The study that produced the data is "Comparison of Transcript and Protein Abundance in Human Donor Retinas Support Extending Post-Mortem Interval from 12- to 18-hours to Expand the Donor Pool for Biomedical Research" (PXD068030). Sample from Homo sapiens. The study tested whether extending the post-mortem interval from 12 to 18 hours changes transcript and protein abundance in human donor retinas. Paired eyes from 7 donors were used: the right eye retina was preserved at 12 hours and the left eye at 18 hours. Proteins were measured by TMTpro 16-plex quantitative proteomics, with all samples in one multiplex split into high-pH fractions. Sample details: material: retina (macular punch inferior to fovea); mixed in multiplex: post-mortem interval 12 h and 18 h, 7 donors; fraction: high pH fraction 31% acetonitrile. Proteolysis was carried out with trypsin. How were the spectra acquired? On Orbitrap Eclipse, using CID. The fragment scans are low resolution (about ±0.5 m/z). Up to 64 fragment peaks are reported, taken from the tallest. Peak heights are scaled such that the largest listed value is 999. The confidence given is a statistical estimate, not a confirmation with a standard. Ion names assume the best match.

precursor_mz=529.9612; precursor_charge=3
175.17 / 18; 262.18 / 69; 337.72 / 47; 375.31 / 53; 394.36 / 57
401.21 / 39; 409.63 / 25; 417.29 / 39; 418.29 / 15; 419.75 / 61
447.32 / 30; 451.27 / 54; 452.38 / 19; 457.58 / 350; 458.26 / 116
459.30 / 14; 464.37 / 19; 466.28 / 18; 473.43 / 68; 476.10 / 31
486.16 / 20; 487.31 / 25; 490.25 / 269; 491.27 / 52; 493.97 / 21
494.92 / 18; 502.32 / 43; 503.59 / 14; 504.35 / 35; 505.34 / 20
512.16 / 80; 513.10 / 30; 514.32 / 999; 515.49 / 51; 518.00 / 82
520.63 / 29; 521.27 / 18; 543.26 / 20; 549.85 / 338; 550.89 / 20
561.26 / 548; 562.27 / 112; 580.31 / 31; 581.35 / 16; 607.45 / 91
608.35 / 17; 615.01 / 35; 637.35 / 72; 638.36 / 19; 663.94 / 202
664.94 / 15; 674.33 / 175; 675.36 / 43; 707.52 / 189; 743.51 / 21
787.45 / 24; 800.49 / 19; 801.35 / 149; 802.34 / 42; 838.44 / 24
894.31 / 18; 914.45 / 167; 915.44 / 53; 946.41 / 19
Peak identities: 262.18 is y2, 337.72 is y6^2, 375.31 is y3, 394.36 is y7^2, 457.58 is b5^2, 487.31 is y9^2, 490.25 is y4, 491.27 is y4 M+1, 514.32 is b6^2, 549.85 is b7^2, 561.26 is y5, 562.27 is y5 M+1, 607.45 is b8^2, 663.94 is b9^2, 674.33 is y6, 675.36 is y6 M+1, 707.52 is b10^2, 787.45 is y7, 801.35 is b4, 802.34 is b4 M+1, 914.45 is b5, 915.44 is b5 M+1
Candidates: {"[+304.2071]-YFGELLADLSR": 0.99}
Modified residues: a TMTpro tag on the N-terminus; Elemental formula: C67[13C]7H115N15[15N]2O21; Calculated monoisotopic mass: 1586.8629 Da; Matched intensity: 75%; Backbone bonds with an ion: 8 of 10; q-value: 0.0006; Taxon: Homo sapiens; Neutral mass: 1586.862 Da; Order not shown by the fragments: Y1-F2, G3-E4